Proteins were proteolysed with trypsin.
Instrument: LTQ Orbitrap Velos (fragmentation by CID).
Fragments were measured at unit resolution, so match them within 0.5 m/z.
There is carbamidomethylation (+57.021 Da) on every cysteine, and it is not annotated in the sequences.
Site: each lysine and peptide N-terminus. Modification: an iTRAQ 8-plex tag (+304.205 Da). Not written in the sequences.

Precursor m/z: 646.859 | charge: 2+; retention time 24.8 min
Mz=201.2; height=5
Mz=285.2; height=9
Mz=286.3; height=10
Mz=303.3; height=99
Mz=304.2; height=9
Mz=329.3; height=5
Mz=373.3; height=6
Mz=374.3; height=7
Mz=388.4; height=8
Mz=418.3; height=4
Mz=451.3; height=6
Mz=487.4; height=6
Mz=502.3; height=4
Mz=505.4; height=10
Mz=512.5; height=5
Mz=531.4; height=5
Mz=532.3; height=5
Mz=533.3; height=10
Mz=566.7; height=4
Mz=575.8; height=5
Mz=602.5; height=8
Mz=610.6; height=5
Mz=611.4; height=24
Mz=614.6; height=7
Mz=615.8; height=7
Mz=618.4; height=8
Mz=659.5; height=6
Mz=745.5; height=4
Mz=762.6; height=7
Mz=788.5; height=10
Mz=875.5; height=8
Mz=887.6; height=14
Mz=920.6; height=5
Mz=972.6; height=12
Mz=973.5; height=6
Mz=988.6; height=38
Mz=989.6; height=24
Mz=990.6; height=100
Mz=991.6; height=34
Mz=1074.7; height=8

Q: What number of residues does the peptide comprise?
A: Peptide length = 8 residues.

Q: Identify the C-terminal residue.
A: That is arginine (R).

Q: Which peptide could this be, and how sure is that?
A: TVEQLDQR (prob. 99%)

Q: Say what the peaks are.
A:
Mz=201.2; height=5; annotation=none
Mz=285.2; height=9; annotation=y2-H2O
Mz=286.3; height=10; annotation=y2-NH3
Mz=303.3; height=99; annotation=y2
Mz=304.2; height=9; annotation=none
Mz=329.3; height=5; annotation=none
Mz=373.3; height=6; annotation=none
Mz=374.3; height=7; annotation=none
Mz=388.4; height=8; annotation=none
Mz=418.3; height=4; annotation=y3
Mz=451.3; height=6; annotation=none
Mz=487.4; height=6; annotation=b2-H2O
Mz=502.3; height=4; annotation=none
Mz=505.4; height=10; annotation=b2
Mz=512.5; height=5; annotation=none
Mz=531.4; height=5; annotation=y4
Mz=532.3; height=5; annotation=none
Mz=533.3; height=10; annotation=none
Mz=566.7; height=4; annotation=none
Mz=575.8; height=5; annotation=none
Mz=602.5; height=8; annotation=none
Mz=610.6; height=5; annotation=none
Mz=611.4; height=24; annotation=none
Mz=614.6; height=7; annotation=none
Mz=615.8; height=7; annotation=none
Mz=618.4; height=8; annotation=none
Mz=659.5; height=6; annotation=y5
Mz=745.5; height=4; annotation=b4-NH3
Mz=762.6; height=7; annotation=b4
Mz=788.5; height=10; annotation=y6
Mz=875.5; height=8; annotation=b5
Mz=887.6; height=14; annotation=y7
Mz=920.6; height=5; annotation=none
Mz=972.6; height=12; annotation=b6-H2O
Mz=973.5; height=6; annotation=none
Mz=988.6; height=38; annotation=none
Mz=989.6; height=24; annotation=none
Mz=990.6; height=100; annotation=b6
Mz=991.6; height=34; annotation=b6 isotope
Mz=1074.7; height=8; annotation=none

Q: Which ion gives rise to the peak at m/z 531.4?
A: The peak at m/z 531.4 comes from y4, that is, the last 4 residues (LDQR), charge 1+.

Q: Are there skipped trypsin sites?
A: No site was missed.

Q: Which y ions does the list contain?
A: y2, y3, y4, y5, y6 and y7.